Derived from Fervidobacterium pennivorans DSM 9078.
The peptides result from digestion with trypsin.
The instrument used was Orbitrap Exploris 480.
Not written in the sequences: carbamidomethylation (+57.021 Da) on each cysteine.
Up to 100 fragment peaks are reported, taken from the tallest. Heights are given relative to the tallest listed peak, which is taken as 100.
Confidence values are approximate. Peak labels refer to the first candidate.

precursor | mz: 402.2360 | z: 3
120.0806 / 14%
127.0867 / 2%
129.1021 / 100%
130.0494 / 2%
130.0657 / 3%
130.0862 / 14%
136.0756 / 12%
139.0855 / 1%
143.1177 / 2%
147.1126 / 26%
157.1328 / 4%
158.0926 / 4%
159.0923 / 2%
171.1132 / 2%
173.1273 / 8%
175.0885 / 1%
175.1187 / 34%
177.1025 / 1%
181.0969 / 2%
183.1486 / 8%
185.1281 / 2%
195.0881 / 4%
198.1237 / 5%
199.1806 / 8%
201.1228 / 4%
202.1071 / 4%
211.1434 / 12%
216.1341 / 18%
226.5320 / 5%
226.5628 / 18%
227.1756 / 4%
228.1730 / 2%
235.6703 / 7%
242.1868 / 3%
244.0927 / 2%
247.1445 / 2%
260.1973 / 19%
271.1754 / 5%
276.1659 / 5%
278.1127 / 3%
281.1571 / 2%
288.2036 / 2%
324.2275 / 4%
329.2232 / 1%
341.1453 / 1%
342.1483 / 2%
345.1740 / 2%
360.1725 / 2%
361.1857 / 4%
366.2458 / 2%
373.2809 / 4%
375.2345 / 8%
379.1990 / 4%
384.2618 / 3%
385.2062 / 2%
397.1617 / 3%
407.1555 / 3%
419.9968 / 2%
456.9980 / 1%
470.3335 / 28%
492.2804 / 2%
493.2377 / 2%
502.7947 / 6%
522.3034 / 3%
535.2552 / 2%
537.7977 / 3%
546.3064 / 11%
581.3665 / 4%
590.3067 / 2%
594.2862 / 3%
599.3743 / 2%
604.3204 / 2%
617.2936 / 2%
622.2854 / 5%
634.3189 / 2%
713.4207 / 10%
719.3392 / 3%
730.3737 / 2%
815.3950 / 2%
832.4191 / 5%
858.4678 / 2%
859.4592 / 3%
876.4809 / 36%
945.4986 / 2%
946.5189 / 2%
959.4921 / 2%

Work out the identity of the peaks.
ion	m/z
y1-18	129.10
y1-17	130.09
imm(Y)	136.08
y1	147.11
a2	173.13
b2	201.12
y4^2+	235.67
y2-18	242.19
y2	260.20
PLL internal	324.23
b3	329.22
NEP internal	341.15
SKY-18 internal	361.19
y3	373.28
SKY internal	379.20
YNE internal	407.16
y4	470.33
b4	492.28
SKYN internal	493.24
y8^2+	502.79
y9-17^2+	537.80
y9^2+	546.31
y5-18	581.37
y5	599.37
y6	713.42
b7-17	815.40
b7	832.42
y7-18	858.47
y7-17	859.46
y7	876.48
b8	945.50

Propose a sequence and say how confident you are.
LSKYNEPLLK
Confidence: very high, 99%

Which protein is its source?
Methionine--tRNA ligase (metG, H9UC66), residues 167 to 176.